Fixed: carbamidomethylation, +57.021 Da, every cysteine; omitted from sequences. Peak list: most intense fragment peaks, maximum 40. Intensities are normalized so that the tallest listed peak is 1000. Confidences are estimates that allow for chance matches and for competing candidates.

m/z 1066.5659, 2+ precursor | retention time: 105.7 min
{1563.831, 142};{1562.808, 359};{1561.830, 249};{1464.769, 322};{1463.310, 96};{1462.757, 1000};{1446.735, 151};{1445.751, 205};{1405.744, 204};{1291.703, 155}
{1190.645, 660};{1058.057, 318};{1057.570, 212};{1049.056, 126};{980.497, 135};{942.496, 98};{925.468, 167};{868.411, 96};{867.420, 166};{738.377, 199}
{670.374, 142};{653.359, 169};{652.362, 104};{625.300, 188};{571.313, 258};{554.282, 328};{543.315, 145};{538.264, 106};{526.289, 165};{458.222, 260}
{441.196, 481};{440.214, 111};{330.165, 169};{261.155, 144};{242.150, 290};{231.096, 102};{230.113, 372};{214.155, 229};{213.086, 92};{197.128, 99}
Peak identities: 261.16 -> y_2 | 538.26 -> y_4 | 625.30 -> y_5 | 738.38 -> y_6 | 867.42 -> y_7 | 980.50 -> y_8 | 1190.65 -> y_10 | 1291.70 -> y_11 | 1405.74 -> y_12 | 1462.76 -> y_13 | 1561.83 -> y_14 | 242.15 -> b_2 | 458.22 -> b_4 | 571.31 -> b_5 | 670.37 -> b_6 | 942.50 -> b_9 | 1445.75 -> y_13-NH3 | 440.21 -> b_4-H2O | 441.20 -> b_4-NH3 | 554.28 -> b_5-NH3 | 652.36 -> b_6-H2O | 653.36 -> b_6-NH3 | 925.47 -> b_9-NH3 | 214.16 -> a_2 | 543.32 -> a_5 | 1057.57 -> precursor-H2O^2 | 1058.06 -> precursor-NH3^2 | 330.17 -> int(LTD)
Top hit: QLTDLVGNTPLLELSNYNK
Confidence: confident, 99%
Modified residues: none
Molecular formula: C94H154N24O32
Monoisotopic mass: 2131.1161 Da
Intensity explained: 76%
Backbone bonds with an ion: 13 of 18
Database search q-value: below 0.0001
From protein: Cysteine synthase (cysK, A0A6N2WS51)
Species: Bacteroides intestinalis
Neutral mass: 2131.117 Da

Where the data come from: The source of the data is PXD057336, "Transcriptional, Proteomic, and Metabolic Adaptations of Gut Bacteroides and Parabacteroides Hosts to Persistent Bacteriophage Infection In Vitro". The sample was digested using trypsin. The instrument in this experiment was Orbitrap Exploris 480; ions were fragmented by HCD.